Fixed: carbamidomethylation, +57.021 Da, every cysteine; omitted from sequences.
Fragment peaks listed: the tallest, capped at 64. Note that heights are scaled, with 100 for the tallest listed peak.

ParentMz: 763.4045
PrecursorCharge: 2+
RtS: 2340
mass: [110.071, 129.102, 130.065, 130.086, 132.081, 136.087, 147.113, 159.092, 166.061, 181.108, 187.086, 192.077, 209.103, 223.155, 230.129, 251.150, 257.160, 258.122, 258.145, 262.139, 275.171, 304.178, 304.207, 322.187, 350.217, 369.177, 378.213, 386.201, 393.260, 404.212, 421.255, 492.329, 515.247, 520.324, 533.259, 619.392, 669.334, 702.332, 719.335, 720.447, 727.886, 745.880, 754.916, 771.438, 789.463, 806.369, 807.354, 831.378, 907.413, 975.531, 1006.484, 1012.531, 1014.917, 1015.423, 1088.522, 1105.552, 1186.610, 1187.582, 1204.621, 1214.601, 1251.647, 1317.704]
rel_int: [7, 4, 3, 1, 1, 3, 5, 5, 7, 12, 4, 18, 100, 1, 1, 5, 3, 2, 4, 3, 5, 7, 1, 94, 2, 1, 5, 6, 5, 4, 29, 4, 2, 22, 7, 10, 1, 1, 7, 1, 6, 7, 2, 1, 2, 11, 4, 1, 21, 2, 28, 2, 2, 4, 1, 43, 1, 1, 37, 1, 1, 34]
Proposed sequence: AHLVVVTSWEEQK
Match confidence: near certain
Modifications: none
Molecular formula: C69H108N18O21
Theoretical neutral mass: 1524.7936 Da
Error: +0.5 ppm
Share of listed intensity explained: 87%
Protein match: Asialoglycoprotein receptor 1 (ASGR1, P07306)
Residues: 187-199
Taxon: Homo sapiens
Measured neutral mass: 1524.794 Da
Assignments:
m/z 110.071: Imm-H
m/z 129.102: y1-H2O
m/z 130.086: y1-NH3
m/z 147.113: y1
m/z 159.092: Imm-W
m/z 181.108: a2
m/z 209.103: b2
m/z 223.155: int(HL-CO)
m/z 251.150: int(HL)
m/z 257.160: y2-H2O
m/z 258.145: y2-NH3
m/z 275.171: y2
m/z 304.178: b3-H2O
m/z 322.187: b3
m/z 350.217: int(HLV)
m/z 386.201: y3-H2O
m/z 393.260: a4
m/z 404.212: y3
m/z 421.255: b4
m/z 492.329: a5
m/z 515.247: y4-H2O
m/z 520.324: b5
m/z 533.259: y4
m/z 619.392: b6
m/z 719.335: y5
m/z 720.447: b7
m/z 727.886: y12(2+)
m/z 789.463: b8-H2O
m/z 806.369: y6
m/z 907.413: y7
m/z 1006.484: y8
m/z 1088.522: y9-NH3
m/z 1105.552: y9
m/z 1186.610: y10-H2O
m/z 1204.621: y10
m/z 1251.647: b11
m/z 1317.704: y11

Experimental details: Sample species: Homo sapiens. Fragmentation used: HCD.